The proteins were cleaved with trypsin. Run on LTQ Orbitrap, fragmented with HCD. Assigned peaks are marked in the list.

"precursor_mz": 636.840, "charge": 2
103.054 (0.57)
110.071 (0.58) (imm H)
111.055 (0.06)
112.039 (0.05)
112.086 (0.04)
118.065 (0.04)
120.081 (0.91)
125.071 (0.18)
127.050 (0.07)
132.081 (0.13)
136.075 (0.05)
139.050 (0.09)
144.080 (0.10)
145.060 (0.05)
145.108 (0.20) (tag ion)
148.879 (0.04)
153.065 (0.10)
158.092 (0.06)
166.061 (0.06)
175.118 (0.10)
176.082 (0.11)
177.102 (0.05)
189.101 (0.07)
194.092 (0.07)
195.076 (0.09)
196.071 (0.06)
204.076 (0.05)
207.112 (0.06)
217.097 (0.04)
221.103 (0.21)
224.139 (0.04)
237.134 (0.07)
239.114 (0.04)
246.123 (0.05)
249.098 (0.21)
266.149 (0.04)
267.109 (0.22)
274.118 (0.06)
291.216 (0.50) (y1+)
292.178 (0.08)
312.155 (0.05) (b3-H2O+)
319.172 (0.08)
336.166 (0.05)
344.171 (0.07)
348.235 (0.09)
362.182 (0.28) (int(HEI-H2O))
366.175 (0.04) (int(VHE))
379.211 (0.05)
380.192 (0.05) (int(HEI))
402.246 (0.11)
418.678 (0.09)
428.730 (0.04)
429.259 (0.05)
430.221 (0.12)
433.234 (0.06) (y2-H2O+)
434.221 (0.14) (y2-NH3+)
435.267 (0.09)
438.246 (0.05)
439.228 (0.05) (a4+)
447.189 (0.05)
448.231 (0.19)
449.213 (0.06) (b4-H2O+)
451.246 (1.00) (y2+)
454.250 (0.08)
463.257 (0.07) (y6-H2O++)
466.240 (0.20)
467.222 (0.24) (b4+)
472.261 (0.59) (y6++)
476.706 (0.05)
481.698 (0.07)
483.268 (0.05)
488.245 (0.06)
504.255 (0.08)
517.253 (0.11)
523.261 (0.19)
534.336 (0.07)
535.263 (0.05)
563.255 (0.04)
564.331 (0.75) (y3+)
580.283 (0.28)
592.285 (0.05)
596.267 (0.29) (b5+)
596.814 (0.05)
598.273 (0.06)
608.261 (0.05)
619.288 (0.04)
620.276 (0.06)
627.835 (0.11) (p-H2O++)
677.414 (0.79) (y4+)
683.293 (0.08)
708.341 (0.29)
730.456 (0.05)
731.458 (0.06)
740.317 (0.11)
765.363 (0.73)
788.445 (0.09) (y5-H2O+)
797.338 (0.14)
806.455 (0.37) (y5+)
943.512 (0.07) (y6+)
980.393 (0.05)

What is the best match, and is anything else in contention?
(+42.01)-STVHEILC(+57.02)K(+144.10), 0.99